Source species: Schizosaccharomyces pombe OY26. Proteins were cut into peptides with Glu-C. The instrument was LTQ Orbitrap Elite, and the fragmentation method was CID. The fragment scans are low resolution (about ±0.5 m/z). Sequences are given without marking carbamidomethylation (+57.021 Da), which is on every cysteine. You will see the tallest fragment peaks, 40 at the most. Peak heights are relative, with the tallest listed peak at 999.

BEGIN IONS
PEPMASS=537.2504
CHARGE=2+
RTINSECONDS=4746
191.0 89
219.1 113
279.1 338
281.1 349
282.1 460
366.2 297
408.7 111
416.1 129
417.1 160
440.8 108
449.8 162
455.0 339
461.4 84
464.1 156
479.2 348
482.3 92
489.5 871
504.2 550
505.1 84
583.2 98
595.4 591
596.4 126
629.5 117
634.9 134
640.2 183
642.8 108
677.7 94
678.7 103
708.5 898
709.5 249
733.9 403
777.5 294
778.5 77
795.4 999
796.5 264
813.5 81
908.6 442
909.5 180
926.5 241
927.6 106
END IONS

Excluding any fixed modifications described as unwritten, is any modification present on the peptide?
No, none.

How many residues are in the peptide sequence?
10 residues in total.

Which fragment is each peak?
279.1 → y2+
366.2 → y3+
479.2 → y4+
482.3 → b5+
595.4 → b6+
708.5 → b7+
795.4 → b8+
926.5 → b9+
777.5 → b8-H2O+
908.6 → b9-H2O+
596.4 → b6+ iso1
709.5 → b7+ iso1
778.5 → b8-H2O+ iso1
796.5 → b8+ iso1
909.5 → b9-H2O+ iso1
927.6 → b9+ iso1

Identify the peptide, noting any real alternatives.
DAHSAILSME (confident)